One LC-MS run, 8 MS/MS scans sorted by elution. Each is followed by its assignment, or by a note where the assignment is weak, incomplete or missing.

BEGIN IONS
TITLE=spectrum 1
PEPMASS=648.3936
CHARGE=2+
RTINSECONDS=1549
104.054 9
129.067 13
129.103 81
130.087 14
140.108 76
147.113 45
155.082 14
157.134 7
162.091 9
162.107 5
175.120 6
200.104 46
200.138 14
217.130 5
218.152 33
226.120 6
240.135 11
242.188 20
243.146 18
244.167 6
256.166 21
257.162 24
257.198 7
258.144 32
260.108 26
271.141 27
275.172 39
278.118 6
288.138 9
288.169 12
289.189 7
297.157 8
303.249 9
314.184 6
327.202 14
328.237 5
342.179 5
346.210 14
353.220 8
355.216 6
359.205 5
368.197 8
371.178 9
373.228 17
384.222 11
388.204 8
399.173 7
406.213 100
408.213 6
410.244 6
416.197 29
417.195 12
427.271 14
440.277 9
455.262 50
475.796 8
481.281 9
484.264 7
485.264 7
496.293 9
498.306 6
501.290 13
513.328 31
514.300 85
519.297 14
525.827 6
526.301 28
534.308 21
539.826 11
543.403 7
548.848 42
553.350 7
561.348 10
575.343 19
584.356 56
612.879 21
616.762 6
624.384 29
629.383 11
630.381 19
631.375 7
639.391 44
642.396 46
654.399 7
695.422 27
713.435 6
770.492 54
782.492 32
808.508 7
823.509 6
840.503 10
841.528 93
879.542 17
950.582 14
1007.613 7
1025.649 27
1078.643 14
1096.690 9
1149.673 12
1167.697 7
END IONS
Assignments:
129.067 → b2
129.103 → y1-H2O
130.087 → y1-NH3
147.113 → y1
200.104 → b3
218.152 → y2
226.120 → int. PAG
243.146 → a4
256.166 → int. AK[+56.0262]
257.198 → int. KK
271.141 → b4
289.189 → y3
297.157 → int. PAGA
327.202 → int. AAK[+56.0262]
328.237 → int. AKK
346.210 → y4
368.197 → int. PAGAA
427.271 → a5
440.277 → b9^2+
455.262 → b5
475.796 → b10^2+
498.306 → a6
513.328 → y10^2+
514.300 → y6
526.301 → b6
539.826 → b12^2+
548.848 → y11^2+
575.343 → b13^2+
612.879 → y13^2+
639.391 → prec-H2O^2+
642.396 → y7
654.399 → b7
770.492 → y8
782.492 → b8
841.528 → y9
879.542 → b9
950.582 → b10
1007.613 → b11
1025.649 → y10
1078.643 → b12
1096.690 → y11
1149.673 → b13
Suggested sequence: AGAAK[+56.0262]AKKPAGAAK 0.90
Formula: C57H102N18O16
Mass error: +0.4 ppm
Cleavages seen: 13 of 13
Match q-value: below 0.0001

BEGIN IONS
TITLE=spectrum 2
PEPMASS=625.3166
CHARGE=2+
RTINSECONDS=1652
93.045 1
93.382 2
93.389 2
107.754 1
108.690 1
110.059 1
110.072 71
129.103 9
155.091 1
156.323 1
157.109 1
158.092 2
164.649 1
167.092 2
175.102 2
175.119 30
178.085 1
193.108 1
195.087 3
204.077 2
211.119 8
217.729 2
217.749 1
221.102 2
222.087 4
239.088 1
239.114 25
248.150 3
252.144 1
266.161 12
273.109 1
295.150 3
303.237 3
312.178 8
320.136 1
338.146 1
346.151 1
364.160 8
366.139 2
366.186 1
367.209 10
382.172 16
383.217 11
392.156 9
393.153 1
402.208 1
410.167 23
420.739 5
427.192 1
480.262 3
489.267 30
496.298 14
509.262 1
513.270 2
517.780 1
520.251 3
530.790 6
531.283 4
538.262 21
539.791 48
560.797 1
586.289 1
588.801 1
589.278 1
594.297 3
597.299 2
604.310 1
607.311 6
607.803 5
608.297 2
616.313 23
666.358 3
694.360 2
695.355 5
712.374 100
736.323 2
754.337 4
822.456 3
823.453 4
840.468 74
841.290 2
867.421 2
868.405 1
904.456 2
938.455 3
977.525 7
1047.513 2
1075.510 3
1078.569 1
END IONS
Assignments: -
Suggested sequence: not identified

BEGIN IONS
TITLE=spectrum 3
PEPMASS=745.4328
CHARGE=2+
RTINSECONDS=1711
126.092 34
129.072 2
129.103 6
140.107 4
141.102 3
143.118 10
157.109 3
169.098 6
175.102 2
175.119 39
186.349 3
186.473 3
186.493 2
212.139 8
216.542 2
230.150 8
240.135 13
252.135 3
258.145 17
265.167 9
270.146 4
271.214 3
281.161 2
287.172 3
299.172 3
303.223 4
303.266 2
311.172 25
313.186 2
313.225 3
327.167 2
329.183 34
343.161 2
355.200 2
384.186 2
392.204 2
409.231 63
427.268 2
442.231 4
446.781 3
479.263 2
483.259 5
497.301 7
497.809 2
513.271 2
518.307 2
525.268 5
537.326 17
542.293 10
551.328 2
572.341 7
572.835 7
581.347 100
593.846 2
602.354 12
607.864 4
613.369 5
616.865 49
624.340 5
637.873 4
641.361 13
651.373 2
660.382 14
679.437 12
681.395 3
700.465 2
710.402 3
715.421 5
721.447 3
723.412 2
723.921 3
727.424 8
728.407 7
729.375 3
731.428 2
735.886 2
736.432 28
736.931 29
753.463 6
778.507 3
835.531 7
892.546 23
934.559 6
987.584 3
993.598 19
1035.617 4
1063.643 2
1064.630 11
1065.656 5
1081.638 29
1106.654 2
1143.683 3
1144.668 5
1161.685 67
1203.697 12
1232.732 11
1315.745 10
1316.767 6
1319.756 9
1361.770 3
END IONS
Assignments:
157.109 → y1-H2O
175.119 → y1
240.135 → int. APA
270.146 → b3-NH3
287.172 → b3
327.167 → b8-NH3^2+
384.186 → int. PATGG
392.204 → y3-NH3
409.231 → y3
483.259 → int. PATGGV
518.307 → y9^2+
537.326 → y4
602.354 → y11^2+
637.873 → y12^2+
721.447 → y5
736.432 → prec-H2O^2+
736.931 → prec-H2O^2+ isotope
934.559 → y8
1081.638 → b11
1106.654 → y10
1203.697 → y11
1315.745 → b13
1361.770 → y13
Suggested sequence: KSAPATGGVK[+56.0262]KPHR 0.85
Formula: C65H112N22O18
Mass error: -1.0 ppm
Cleavages seen: 10 of 13
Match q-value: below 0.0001

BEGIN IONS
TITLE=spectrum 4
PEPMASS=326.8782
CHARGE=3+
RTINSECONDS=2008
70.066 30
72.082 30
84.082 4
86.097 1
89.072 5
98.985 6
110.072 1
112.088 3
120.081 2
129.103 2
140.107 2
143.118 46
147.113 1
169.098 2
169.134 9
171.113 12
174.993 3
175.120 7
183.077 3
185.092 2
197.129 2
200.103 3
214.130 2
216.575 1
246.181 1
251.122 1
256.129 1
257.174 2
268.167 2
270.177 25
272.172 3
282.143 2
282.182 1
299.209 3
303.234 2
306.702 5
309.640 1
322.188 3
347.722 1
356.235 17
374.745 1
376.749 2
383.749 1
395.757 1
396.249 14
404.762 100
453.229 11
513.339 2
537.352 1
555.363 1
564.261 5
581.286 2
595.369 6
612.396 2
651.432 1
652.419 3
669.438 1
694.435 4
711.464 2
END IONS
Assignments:
70.066 → immonium P
72.082 → immonium V
112.088 → immonium R-NH3
143.118 → a2
169.134 → int. VP-CO
171.113 → b2
175.120 → y1
197.129 → int. VP
268.167 → b3
270.177 → y6^3+
272.172 → y2
306.702 → y4^2+
347.722 → y5-NH3^2+
356.235 → y5^2+
396.249 → y6-NH3^2+
404.762 → y6^2+
537.352 → int. PVK[+56.0262]R
595.369 → y4-NH3
612.396 → y4
694.435 → y5-NH3
711.464 → y5
Suggested sequence: AVPVK[+56.0262]RPR 0.90
Formula: C44H79N15O10
Mass error: -0.7 ppm
Cleavages seen: 5 of 7
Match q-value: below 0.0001

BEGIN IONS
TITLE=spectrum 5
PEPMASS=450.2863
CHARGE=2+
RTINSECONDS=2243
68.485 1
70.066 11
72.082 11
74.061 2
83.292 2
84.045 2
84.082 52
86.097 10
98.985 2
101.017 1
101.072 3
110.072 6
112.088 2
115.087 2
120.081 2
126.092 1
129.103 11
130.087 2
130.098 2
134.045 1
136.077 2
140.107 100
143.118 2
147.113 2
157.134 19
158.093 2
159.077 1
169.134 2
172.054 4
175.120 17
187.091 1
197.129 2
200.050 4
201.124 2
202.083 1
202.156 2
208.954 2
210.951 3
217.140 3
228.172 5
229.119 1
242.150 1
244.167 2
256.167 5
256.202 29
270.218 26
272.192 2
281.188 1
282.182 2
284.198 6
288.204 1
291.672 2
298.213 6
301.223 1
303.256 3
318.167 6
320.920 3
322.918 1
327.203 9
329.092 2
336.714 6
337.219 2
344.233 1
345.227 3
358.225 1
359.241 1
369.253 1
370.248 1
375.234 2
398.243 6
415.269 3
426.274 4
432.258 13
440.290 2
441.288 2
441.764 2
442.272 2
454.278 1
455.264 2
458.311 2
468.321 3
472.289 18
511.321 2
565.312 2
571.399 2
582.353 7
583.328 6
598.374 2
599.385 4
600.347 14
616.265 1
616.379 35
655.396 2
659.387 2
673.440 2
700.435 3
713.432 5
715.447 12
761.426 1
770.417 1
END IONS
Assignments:
72.082 → immonium V
86.097 → immonium L/I
112.088 → immonium R-NH3
157.134 → a1
158.093 → y1-NH3
175.120 → y1
256.202 → a2
284.198 → b2
288.204 → y2
345.227 → y3
358.225 → y6^2+
432.258 → y4
441.288 → prec-H2O^2+
468.321 → b3
598.374 → y5-H2O
616.379 → y5
715.447 → y6
Suggested sequence: K[+56.0262]VK[+56.0262]SGIR 0.90
Formula: C40H74N12O11
Mass error: -2.2 ppm
Cleavages seen: 6 of 6
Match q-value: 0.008

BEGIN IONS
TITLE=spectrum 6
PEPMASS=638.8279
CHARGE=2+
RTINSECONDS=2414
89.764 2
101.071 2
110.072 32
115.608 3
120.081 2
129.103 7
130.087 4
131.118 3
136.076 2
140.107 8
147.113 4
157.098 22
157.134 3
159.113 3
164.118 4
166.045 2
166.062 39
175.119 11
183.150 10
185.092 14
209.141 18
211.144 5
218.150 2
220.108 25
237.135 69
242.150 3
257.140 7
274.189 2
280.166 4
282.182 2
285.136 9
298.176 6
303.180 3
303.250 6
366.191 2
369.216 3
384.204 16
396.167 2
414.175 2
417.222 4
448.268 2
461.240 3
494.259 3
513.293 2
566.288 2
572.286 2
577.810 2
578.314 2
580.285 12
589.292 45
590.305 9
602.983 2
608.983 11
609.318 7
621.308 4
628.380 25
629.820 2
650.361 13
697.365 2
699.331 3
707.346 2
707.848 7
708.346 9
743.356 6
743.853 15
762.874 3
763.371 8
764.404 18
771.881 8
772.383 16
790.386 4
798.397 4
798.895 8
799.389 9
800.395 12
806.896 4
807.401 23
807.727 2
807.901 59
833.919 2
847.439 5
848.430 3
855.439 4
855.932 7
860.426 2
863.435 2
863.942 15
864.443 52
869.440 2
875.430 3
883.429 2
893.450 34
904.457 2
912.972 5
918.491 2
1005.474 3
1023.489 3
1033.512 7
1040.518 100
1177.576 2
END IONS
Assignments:
101.071 → immonium Q
110.072 → immonium H
120.081 → immonium F
136.076 → immonium Y
175.119 → y1
209.141 → a2
237.135 → b2
303.180 → y2
366.191 → b3-H2O
384.204 → b3
417.222 → y3
461.240 → int. FEK[+56.0262]
580.285 → y4
589.292 → y8^2+
629.820 → prec-H2O^2+
697.365 → b5
764.404 → y5
860.426 → b6
893.450 → y6
1023.489 → y7-NH3
1040.518 → y7
1177.576 → y8
Suggested sequence: VHFEK[+56.0262]YNQR 0.90
Formula: C58H85N17O16
Mass error: +4.1 ppm
Cleavages seen: 8 of 8
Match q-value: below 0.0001

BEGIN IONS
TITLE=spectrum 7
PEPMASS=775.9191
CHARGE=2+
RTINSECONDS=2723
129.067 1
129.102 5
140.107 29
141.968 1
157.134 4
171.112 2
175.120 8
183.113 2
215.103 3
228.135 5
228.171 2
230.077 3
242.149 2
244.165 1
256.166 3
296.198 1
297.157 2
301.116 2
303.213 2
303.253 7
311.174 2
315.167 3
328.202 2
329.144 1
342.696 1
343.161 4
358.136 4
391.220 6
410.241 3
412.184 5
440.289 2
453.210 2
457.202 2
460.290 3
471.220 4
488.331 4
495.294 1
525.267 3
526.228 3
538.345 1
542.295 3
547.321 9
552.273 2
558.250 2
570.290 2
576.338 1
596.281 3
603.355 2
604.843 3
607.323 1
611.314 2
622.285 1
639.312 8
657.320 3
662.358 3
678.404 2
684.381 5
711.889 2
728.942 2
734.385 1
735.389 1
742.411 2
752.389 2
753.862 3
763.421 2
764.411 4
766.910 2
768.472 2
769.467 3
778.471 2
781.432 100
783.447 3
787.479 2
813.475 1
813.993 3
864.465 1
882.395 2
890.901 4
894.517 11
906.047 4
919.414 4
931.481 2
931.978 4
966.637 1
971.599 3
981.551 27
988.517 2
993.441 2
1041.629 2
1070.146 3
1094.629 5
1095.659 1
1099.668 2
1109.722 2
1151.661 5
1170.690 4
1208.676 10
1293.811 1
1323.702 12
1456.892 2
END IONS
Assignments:
129.067 → b2
171.112 → int. AV
175.120 → y1
215.103 → int. VD
228.135 → b3
230.077 → int. DGG
315.167 → a4
329.144 → int. VDGG
343.161 → b4
457.202 → b6
460.290 → y3
542.295 → a7
547.321 → y4
552.273 → b7-H2O
570.290 → b7
576.338 → y10^2+
604.843 → y11^2+
607.323 → int. PHSTK[+56.0262]
639.312 → b8-H2O
657.320 → b8
662.358 → y12^2+
684.381 → y5
711.889 → y13^2+
752.389 → b9-H2O
763.421 → y6-H2O
764.411 → y6-NH3
766.910 → prec-H2O^2+
781.432 → y6
894.517 → y7
981.551 → y8
1094.629 → y9
1151.661 → y10
1208.676 → y11
1323.702 → y12
Suggested sequence: GAVDGGLSIPHSTK[+56.0262]R 0.85
Formula: C66H111N21O22
Mass error: +1.5 ppm
Cleavages seen: 12 of 14
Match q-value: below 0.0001

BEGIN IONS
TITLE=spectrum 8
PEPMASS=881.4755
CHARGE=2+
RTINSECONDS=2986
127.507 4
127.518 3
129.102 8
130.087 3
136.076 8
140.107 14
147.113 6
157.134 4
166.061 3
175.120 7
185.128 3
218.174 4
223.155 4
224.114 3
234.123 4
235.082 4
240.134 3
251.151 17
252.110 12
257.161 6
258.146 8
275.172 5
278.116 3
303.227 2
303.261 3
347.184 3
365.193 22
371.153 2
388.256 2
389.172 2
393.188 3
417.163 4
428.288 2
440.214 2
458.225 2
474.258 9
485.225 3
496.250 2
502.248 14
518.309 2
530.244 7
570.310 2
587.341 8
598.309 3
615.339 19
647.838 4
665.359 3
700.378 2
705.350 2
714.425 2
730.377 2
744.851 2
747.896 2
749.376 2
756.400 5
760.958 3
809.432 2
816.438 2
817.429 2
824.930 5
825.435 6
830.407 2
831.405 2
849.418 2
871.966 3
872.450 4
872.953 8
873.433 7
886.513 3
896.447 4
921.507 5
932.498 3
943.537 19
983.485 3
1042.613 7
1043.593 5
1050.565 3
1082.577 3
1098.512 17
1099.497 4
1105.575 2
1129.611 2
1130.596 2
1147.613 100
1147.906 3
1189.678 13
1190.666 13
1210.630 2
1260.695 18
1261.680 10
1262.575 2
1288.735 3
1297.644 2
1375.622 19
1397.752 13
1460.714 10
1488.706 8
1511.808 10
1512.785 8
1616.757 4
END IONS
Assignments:
175.120 → y1
223.155 → a2
224.114 → int. HN-CO
251.151 → b2
252.110 → int. HN
347.184 → b3-H2O
365.193 → b3
474.258 → a4
485.225 → b4-NH3
496.250 → y4
502.248 → b4
587.341 → a5
598.309 → b5-NH3
615.339 → b5
747.896 → y12-NH3^2+
756.400 → y12^2+
824.930 → y13^2+
825.435 → y13^2+ isotope
872.953 → prec-NH3^2+
921.507 → y7
1050.565 → y8
1082.577 → b9
1129.611 → y9-H2O
1130.596 → y9-NH3
1147.613 → y9
1260.695 → y10
1397.752 → y11
1511.808 → y12
Suggested sequence: IHNHLPEIQK[+56.0262]FSSR 0.90
Formula: C79H124N24O22
Mass error: +2.4 ppm
Cleavages seen: 10 of 13
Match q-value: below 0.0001

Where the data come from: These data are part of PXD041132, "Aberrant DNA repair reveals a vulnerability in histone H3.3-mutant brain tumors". The specimen is from Homo sapiens. Sample details: strain: U2OS; material: cells (histone gel bands from total extract). Peptides were generated by digestion with trypsin. Acquisition details: instrument Q Exactive HF, fragmentation HCD.